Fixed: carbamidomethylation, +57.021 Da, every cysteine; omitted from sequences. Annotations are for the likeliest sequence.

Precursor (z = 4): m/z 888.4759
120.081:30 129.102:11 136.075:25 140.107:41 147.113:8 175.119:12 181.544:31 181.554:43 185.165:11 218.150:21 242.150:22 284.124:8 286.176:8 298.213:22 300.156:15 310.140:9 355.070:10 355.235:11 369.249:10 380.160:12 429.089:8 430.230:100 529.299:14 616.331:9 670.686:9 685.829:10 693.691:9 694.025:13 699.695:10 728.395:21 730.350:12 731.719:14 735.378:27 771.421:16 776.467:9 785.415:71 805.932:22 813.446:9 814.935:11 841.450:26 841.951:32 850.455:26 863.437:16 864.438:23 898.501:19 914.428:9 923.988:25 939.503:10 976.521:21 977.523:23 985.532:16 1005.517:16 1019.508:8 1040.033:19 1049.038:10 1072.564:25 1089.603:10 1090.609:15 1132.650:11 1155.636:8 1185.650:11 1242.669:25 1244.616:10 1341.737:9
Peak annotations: 147.113: y_1+ +K, 218.150: y_2+ +A, 430.230: y_4+ +PD, 529.299: y_5+ +V, 728.395: y_7+ +AQ, 785.415: y_8+ +G, 898.501: y_9+ +L, 985.532: y_10+ +S, 1072.564: y_11+ +S, 1242.669: y_13+ +GL, 1341.737: y_14+ +V, 298.213: b_2+ +LK(+56.03), 369.249: b_3+ +A, 771.421: b_13++, 814.935: b_14++ +S, 850.455: b_15++ +A, 923.988: b_16++ +F, 616.331: b_16+++, 1005.517: b_17++ +Y, 670.686: b_17+++, 1049.038: b_18++ +S, 699.695: b_18+++, 129.102: y_1-H2O+, 805.932: b_14-H2O++, 841.450: b_15-H2O++, 1040.033: b_18-H2O++, 242.150: internal-LGA, 284.124: internal-PDA, 120.081: imm. F, 136.075: imm. Y, 841.951: b_15-H2O++ M+1
Plausible peptides:
1. LK(+56.03)ASLDRPFTNLESAFYSIVGLSSLGAQVPDAK, 85%
Molecular formula: C161H256N40O50; Explained intensity: 59%; Backbone bonds with an ion: 19 of 32; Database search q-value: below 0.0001; Order taken from the database: L1-K2, S4-E13, G21-L22, A27-Q28, P30-D31

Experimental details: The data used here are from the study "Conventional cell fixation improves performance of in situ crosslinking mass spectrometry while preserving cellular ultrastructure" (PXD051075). Species in the dataset: Escherichia coli and Homo sapiens. Conditions of this sample: strain: A549; material: cells; treatment: no fixation; dose: 1 mM labeling reagent; time: 30 min labeling; medium: Ham's F-12K with 10% FBS. The peptides come from proteins digested with trypsin. Instrument: Orbitrap Eclipse, HCD.